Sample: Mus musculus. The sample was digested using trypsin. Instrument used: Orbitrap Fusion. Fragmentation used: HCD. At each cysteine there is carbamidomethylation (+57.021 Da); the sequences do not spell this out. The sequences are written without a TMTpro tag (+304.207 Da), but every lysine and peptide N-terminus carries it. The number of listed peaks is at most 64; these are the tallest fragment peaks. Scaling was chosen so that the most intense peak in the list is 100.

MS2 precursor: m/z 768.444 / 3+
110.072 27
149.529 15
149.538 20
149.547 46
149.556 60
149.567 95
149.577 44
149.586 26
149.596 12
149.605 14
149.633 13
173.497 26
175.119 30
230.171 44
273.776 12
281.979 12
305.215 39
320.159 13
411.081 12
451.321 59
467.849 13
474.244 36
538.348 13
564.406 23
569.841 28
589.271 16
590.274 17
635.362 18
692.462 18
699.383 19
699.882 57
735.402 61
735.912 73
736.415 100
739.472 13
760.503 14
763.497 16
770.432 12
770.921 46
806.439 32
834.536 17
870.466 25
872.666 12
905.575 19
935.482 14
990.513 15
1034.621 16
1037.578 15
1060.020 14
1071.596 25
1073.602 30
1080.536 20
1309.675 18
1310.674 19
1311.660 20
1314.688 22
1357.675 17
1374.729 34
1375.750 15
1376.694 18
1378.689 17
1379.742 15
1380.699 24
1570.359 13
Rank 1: SKAENMEAAAQLK [99%]
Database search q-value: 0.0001 | Protein: Protein ELYS (Ahctf1, Q8CJF7) | Protein's organism: Mus musculus | Precursor neutral mass: 2302.310 Da | Residues the ladder does not order: S1-N5
Peaks accounted for: intact tag (305.215), y1 (451.321), y2 (564.406), b5²⁺ (569.841), b6²⁺ (635.362), y3 (692.462), b7²⁺ (699.882), b8²⁺ (735.402), y4 (763.497), b9²⁺ (770.921), b10²⁺ (806.439), y5 (834.536), b11²⁺ (870.466), y6 (905.575), y7 (1034.621)